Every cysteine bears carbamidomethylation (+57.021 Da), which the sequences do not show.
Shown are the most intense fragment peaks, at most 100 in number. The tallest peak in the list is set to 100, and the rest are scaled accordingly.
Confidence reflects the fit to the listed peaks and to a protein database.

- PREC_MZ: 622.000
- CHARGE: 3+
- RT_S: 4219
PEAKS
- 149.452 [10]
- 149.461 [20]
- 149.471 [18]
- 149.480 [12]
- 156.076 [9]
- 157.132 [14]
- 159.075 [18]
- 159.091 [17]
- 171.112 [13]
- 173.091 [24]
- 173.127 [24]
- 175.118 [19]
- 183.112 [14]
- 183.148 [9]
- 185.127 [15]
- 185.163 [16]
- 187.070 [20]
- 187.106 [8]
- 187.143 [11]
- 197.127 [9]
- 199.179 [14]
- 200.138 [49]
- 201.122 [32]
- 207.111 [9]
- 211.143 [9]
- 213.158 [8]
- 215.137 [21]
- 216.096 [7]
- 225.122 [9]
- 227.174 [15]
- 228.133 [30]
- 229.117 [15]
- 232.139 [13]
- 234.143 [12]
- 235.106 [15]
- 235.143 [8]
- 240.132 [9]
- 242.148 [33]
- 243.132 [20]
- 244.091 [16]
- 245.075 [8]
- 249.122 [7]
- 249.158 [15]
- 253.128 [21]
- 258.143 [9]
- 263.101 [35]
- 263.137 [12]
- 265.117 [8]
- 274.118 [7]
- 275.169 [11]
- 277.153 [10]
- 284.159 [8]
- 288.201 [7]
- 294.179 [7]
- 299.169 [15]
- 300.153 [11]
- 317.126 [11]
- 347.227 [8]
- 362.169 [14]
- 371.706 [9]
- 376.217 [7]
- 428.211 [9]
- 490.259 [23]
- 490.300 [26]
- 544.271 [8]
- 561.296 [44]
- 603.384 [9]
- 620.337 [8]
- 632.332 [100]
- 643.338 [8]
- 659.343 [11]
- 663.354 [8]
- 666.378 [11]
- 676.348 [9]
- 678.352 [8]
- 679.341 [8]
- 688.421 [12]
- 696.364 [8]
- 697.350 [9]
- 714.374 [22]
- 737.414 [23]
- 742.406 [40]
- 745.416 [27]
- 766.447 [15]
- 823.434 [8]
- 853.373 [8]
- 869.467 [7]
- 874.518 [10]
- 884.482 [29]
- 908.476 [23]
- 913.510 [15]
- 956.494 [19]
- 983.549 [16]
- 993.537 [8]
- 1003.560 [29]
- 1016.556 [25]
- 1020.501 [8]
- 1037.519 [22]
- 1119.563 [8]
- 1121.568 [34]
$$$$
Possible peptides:
#1 ISTVQNAIEYIAANTQK, secure
PTMs: none | Molecular formula: C81H134N22O28 | Calculated mass: 1862.9738 Da | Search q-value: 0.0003 | Neutral mass: 1862.978 Da
Assigned peaks:
275.169,y2
376.217,y3
490.259,y4
561.296,y5
632.332,y6
745.416,y7
908.476,y8
1037.519,y9
201.122,b2
643.338,b6
714.374,b7
956.494,b9
1119.563,b10
258.143,y2-NH3
544.271,y5-NH3
1020.501,y9-NH3
659.343,y12-H2O++
183.112,b2-H2O
284.159,b3-H2O
696.364,b7-H2O
697.350,b7-NH3
173.127,a2
299.169,internal NAI
428.211,internal NAIE

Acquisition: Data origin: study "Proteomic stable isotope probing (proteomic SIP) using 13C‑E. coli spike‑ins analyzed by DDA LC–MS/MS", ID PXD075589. Sample conditions: organism: mouse gut microbiome with Escherichia coli spike-in; material: feces peptides spiked with E. coli peptides; treatment: 13C-labeled E. coli peptide spike-in; dose: 50 atom% 13C. Digestion enzyme: trypsin. Acquisition: HCD on Orbitrap Fusion.